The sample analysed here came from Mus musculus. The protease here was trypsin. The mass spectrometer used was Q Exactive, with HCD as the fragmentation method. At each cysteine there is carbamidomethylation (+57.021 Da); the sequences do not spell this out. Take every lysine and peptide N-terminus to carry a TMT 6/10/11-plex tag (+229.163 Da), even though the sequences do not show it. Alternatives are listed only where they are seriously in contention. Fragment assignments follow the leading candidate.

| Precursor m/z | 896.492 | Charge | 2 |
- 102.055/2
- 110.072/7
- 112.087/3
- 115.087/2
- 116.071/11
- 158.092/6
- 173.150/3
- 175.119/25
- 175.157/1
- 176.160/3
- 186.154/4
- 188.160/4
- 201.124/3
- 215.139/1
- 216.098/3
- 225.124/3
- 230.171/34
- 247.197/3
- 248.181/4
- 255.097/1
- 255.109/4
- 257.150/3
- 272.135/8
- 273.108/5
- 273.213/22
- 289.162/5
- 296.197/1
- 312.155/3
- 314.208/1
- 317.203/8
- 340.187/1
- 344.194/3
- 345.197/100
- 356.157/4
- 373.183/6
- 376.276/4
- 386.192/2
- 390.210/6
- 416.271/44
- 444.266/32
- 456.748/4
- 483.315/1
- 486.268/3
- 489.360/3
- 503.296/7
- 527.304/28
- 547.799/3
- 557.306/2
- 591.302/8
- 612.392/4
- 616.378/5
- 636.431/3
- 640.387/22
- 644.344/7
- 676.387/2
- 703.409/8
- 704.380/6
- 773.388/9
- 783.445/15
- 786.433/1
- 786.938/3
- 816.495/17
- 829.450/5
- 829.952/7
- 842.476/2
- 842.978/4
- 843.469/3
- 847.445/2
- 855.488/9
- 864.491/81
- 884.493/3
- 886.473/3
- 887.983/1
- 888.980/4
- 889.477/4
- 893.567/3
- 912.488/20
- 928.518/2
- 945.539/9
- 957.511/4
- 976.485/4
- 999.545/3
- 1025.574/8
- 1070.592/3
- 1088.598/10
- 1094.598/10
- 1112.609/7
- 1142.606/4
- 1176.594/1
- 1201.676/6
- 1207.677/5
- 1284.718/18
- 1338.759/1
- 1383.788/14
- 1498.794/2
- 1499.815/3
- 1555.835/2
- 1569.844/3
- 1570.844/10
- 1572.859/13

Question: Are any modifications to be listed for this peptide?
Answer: Yes, the peptide carries oxidation on M3 and methylation on E5.

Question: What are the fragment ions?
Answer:
102.055 imm(E)
112.087 imm(R-NH3)
158.092 y1-NH3
175.119 y1
230.171 intact tag
272.135 y2-NH3
289.162 y2
296.197 int LSL-H2O
314.208 int LSL
317.203 a1
345.197 b1
373.183 y3-NH3
386.192 int LE[+14.0157]E
390.210 y3
416.271 a2
444.266 b2
486.268 y4-NH3
503.296 y4
527.304 b3-CH4SO
591.302 b3
616.378 y5
640.387 b4-CH4SO
676.387 a4
703.409 y6
704.380 b4
783.445 b5-CH4SO
816.495 y7
847.445 b5
864.491 prec-CH4SO++
887.983 prec-NH3++
912.488 b6-CH4SO
928.518 y8-NH3
945.539 y8
976.485 b6
1025.574 b7-CH4SO
1070.592 y9-H2O
1088.598 y9
1112.609 b8-CH4SO
1176.594 b8
1201.676 y10
1284.718 y11-CH4SO
1383.788 y12-CH4SO

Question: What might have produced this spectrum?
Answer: DVM[+15.9949]LE[+14.0157]ELSLLTNR (very likely, 90%)